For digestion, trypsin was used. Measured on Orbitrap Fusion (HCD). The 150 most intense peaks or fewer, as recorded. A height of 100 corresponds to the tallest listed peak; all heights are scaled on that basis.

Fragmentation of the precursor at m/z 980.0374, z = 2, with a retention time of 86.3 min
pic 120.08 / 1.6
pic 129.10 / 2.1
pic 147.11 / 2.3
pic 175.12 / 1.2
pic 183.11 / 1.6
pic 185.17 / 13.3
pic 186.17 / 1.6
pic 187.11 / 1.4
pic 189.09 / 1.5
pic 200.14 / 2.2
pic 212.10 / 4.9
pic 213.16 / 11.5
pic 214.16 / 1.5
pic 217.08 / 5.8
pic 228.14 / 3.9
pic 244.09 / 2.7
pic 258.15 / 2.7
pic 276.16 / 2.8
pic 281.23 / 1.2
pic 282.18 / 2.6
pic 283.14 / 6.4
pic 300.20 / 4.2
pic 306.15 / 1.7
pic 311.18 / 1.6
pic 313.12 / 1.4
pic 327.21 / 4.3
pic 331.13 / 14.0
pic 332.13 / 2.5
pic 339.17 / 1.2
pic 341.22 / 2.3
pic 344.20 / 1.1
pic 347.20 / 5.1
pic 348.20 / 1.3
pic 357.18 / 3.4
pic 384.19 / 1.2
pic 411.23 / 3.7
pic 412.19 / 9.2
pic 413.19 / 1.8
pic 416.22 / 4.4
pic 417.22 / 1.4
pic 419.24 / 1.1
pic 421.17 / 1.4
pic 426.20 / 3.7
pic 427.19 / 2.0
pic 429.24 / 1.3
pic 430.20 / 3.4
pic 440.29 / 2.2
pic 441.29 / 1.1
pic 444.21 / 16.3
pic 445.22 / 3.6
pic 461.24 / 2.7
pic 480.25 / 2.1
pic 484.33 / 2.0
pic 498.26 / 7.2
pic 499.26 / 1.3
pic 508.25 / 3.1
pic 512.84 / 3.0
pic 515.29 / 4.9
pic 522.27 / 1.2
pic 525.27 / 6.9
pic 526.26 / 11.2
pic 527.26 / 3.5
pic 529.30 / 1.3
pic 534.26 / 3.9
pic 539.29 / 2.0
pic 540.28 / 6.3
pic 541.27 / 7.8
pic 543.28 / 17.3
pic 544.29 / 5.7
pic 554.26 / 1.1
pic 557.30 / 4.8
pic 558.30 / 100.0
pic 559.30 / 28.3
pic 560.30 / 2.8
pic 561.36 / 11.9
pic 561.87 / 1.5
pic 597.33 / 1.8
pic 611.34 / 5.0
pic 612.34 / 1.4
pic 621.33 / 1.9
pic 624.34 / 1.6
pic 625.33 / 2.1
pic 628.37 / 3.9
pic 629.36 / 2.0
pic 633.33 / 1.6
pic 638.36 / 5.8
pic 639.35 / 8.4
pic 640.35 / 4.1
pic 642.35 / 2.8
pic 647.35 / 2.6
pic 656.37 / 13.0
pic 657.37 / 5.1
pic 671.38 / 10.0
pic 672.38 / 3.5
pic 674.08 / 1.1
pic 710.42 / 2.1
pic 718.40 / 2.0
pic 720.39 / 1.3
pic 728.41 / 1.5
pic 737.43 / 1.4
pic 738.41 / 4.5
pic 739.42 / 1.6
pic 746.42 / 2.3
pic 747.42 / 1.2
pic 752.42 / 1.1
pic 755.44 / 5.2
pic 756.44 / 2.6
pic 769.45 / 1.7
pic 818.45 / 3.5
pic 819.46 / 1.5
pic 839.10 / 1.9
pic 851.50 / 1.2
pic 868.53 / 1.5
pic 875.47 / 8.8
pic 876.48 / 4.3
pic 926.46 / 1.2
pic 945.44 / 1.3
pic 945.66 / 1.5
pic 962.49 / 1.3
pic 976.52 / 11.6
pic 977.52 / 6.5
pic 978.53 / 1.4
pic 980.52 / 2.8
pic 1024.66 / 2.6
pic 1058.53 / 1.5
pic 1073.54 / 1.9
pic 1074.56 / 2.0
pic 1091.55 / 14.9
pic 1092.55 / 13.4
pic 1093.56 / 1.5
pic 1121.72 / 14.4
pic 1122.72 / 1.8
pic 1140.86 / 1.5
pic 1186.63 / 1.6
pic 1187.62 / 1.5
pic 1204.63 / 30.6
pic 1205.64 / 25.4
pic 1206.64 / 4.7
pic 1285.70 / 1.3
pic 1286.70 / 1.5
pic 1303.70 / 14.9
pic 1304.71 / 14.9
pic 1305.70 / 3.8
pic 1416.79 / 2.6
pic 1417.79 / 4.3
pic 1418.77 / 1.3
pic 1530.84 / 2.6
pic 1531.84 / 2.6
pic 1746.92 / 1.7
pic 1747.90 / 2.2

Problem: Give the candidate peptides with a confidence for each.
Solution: IVSENLVLDTGFIPNAEK (prob. 0.99)

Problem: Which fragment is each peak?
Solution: y5+ at 558.30, y11+ at 1204.63, y5+ M+1 at 559.30, y11+ M+1 at 1205.64, b5+ at 543.28, y4-NH3+ at 444.21, y10+ at 1091.55, y12+ at 1303.70, y12+ M+1 at 1304.71, int. SEN at 331.13, y10+ M+1 at 1092.55, a2+ at 185.17, b6+ at 656.37, y9+ at 976.52, b2+ at 213.16, b5-NH3+ at 526.26, y6+ at 671.38, int. PNAE at 412.19, y8+ at 875.47, b6-NH3+ at 639.35, y5-NH3+ at 541.27, b5-H2O+ at 525.27, y9+ M+1 at 977.52, int. PNA at 283.14, y5-H2O+ at 540.28, b6-H2O+ at 638.36, int. SE at 217.08, b5+ M+1 at 544.29, b7+ at 755.44, b6+ M+1 at 657.37, y3+ at 347.20, a5+ at 515.29, int. PN at 212.10, y11+ M+2 at 1206.64, b7-NH3+ at 738.41, y8+ M+1 at 876.48, y13+ M+1 at 1417.79, int. NLV at 327.21, b3+ at 300.20, b6-NH3+ M+1 at 640.35, a6+ at 628.37, int. NL at 228.14, y12+ M+2 at 1305.70, b4-H2O+ at 411.23, y4-NH3+ M+1 at 445.22, y7+ at 818.45, y6+ M+1 at 672.38, b5-NH3+ M+1 at 527.26, int. VSEN at 430.20, int. ENL at 357.18, y5+ M+2 at 560.30, y2+ at 276.16, int. EN at 244.09, y2-H2O+ at 258.15, y4+ at 461.24, b7+ M+1 at 756.44, y14+ M+1 at 1531.84, y14+ at 1530.84, y13+ at 1416.79, b3-H2O+ at 282.18, int. SEN M+1 at 332.13, y1+ at 147.11, int. NLVL at 440.29, int. NL-CO at 200.14, y1-H2O+ at 129.10, y9-NH3++ at 480.25, y10-H2O+ at 1073.54, int. PNAE M+1 at 413.19, int. TGF at 306.15, y16+ at 1746.92, y11-H2O+ at 1186.63, F immonium at 120.08, a2+ M+1 at 186.17, b7-NH3+ M+1 at 739.42, y12-H2O+ M+1 at 1286.70, y7+ M+1 at 819.46, y10+ M+2 at 1093.56, int. SE-CO at 189.09, b8+ at 868.53, y11-NH3+ at 1187.62, b2+ M+1 at 214.16, int. SEN-H2O at 313.12, y9+ M+2 at 978.53, int. DTGF at 421.17, int. VS at 187.11, b7-H2O+ at 737.43, b4+ at 429.24, y12-H2O+ at 1285.70, y3+ M+1 at 348.20, int. ENL-H2O at 339.17, b8-NH3+ at 851.50, int. TGFI at 419.24

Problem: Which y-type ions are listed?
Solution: y1, y2, y3, y4, y5, y6, y7, y8, y9, y10, y11, y12, y13, y14 and y16.

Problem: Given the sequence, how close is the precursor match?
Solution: We calculate m/z 980.0253, so the error is +12.3 ppm.